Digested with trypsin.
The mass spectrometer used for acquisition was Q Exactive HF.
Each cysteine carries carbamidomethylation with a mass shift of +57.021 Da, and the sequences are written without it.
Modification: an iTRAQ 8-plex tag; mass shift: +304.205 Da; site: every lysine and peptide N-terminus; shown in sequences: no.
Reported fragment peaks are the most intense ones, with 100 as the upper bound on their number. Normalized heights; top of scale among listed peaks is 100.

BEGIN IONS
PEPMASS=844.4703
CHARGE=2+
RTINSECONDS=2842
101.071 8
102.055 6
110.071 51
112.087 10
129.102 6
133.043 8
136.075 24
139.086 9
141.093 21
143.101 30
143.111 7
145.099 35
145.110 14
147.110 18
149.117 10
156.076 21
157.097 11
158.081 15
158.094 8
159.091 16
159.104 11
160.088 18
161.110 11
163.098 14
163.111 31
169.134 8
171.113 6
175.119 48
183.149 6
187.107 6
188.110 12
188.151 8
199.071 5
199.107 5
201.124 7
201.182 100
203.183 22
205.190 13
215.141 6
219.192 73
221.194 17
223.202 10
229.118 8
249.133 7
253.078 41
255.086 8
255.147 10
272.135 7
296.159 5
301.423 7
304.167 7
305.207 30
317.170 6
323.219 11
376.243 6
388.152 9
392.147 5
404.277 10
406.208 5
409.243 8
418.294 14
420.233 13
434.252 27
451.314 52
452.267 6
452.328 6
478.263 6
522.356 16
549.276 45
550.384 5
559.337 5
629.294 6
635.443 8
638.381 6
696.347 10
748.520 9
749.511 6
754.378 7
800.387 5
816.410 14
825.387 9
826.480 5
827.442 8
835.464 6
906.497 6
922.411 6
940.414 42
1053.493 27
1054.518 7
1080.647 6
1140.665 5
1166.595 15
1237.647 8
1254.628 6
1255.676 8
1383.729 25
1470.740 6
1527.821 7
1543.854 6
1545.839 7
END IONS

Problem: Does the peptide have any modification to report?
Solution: No modifications to list.

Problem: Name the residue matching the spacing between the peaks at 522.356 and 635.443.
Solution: Here the gap is 113.087, a match for leucine or isoleucine (L/I) with its residue mass of 113.084.

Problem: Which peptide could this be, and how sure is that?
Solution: EDFEDLLAK - 0.99

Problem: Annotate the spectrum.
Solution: 102.055 (Imm-E), 434.252 (b1), 451.314 (y1), 522.356 (y2), 549.276 (b2), 635.443 (y3), 696.347 (b3), 748.520 (y4), 825.387 (b4), 835.464 (prec-18(2+)), 922.411 (b5-18), 940.414 (b5), 1053.493 (b6), 1166.595 (b7), 1237.647 (b8)

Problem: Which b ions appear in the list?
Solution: b1, b2, b3, b4, b5, b6, b7 and b8.